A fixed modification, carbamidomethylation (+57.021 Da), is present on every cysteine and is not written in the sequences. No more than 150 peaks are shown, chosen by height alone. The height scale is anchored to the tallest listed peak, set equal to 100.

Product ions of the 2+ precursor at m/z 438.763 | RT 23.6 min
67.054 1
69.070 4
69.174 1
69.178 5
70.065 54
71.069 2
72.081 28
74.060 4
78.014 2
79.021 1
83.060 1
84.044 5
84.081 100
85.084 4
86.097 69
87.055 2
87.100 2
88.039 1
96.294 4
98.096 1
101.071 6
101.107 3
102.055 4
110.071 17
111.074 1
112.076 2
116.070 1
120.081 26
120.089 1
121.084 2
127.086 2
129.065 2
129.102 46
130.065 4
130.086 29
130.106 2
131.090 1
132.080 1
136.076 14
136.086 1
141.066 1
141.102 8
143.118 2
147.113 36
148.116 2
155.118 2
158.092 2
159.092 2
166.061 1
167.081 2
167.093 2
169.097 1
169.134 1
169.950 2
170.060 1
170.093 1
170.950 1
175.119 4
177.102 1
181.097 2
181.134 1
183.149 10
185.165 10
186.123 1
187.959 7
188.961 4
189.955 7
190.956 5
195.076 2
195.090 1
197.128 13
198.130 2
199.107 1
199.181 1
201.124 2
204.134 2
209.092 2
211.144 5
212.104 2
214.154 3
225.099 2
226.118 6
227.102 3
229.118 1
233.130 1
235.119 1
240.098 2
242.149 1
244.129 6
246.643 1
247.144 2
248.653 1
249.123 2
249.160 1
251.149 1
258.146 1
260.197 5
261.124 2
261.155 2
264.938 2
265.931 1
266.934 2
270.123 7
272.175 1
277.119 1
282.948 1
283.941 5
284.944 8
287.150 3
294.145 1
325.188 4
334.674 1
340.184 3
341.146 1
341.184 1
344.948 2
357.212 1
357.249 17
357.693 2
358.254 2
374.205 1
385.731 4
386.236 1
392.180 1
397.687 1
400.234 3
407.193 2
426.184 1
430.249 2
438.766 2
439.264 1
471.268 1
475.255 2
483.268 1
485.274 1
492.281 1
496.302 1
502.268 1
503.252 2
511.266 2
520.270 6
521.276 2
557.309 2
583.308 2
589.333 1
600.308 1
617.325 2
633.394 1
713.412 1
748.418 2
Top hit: KDLYPIK
P(correct): 99%
Next best: n/a
Elemental formula: C42H69N9O11
Calculated mass: 875.5117 Da
Bond coverage: 6 of 6
Observed mass: 875.511 Da
Order not shown by the fragments: none
Interpreted peaks:
70.065	P immonium
71.069	P immonium 13C
84.081	K-NH3 immonium
85.084	K-NH3 immonium 13C
86.097	L/I immonium
87.100	L/I immonium 13C
88.039	D immonium
101.107	a1
129.102	y1-H2O
130.086	y1-NH3
130.106	y1-H2O 13C
131.090	y1-NH3 13C
136.076	Y immonium
147.113	y1
148.116	y1 13C
226.118	b2-H2O
227.102	b2-NH3
244.129	b2
260.197	y2
340.184	b3-NH3
357.212	b3
357.249	y3
358.254	y3 13C
374.205	int. LYP
392.180	int. DLY
430.249	precursor-NH3 2+
438.766	precursor 2+
439.264	precursor 2+ 13C
492.281	a4
502.268	b4-H2O
503.252	b4-NH3
520.270	b4
521.276	b4 13C
589.333	a5
600.308	b5-NH3
617.325	b5
633.394	y5
748.418	y6

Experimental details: This one is from Escherichia coli. The peptides come from proteins digested with trypsin. Instrument used: Q Exactive. Fragmentation used: HCD.